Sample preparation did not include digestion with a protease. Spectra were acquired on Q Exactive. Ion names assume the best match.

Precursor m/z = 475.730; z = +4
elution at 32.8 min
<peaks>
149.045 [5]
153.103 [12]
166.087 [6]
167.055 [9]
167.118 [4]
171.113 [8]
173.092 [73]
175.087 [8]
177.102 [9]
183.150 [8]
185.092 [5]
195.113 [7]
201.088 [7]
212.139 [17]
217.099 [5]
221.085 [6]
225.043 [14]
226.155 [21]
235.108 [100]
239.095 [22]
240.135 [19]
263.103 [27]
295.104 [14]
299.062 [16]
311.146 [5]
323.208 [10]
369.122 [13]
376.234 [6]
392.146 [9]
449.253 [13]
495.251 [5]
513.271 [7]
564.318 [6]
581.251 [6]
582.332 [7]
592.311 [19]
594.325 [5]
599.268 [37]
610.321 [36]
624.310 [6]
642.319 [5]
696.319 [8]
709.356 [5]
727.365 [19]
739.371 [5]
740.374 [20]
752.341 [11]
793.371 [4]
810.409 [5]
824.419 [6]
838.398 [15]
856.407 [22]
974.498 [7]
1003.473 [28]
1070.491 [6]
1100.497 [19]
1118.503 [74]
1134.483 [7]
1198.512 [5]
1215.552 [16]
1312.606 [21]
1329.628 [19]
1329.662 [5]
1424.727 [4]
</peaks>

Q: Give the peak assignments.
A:
y2 +PG: 173.092
b2 +DF: 263.103
b3 +E: 392.146
b8: 1003.473
b9 +D: 1118.503
b10 +P: 1215.552
b11 +P: 1312.606
b9-H2O: 1100.497
a2: 235.108
internal-PP-CO: 167.118
internal-SP: 185.092
internal-PP: 195.113
internal-AE: 201.088
internal-KP: 226.155
internal-PPK: 323.208
internal-PKAES: 513.271
internal-PKEED: 599.268
internal-PPKAES: 610.321
internal-PKEEDP: 696.319

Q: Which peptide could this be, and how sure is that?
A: DFEKPKEEDPPKAESPG
ID confidence: 0.99
Competing matches: none in contention

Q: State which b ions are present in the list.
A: b2, b3, b8, b9, b10 and b11.

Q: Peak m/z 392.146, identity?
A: That's b3 at m/z 392.146, in other words the first 3 residues (DFE), charge 1+.

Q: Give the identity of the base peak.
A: At m/z 235.108 the ion is a2, which denotes the first 2 residues (DF), charge 1+, minus CO.